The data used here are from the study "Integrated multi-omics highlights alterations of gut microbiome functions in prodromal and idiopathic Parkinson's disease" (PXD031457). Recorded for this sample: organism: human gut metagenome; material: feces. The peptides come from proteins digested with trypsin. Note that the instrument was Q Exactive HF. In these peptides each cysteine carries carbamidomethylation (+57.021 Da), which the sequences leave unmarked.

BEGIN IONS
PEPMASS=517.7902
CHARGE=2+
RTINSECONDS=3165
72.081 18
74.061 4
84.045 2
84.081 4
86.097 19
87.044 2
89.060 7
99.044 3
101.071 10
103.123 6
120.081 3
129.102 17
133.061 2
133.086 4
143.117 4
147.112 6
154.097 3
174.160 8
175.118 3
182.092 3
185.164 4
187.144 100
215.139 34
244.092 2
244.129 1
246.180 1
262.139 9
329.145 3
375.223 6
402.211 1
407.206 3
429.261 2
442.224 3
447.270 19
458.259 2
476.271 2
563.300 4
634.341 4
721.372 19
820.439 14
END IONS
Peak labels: imm. V 72.081, a1 74.061, imm. K-17 84.081, imm. L/I 86.097, y1-18 129.102, y1 147.112, a2 187.144, b2 215.139, y2-18 244.129, y2 262.139, y3 375.223, y8-17^2 402.211, y4-18 458.259, y4 476.271, y5 563.300, y6 634.341, y7 721.372, y8 820.439
Rank 1: TLVSASTLDK (firm, 99%)
PTMs: none | Chemical formula: C44H79N11O17 | Bond coverage: 8 of 9 | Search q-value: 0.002 | Precursor neutral mass: 1033.566 Da | Peptide ends: one end was not made by the enzyme | Residues the ladder does not order: T1-L2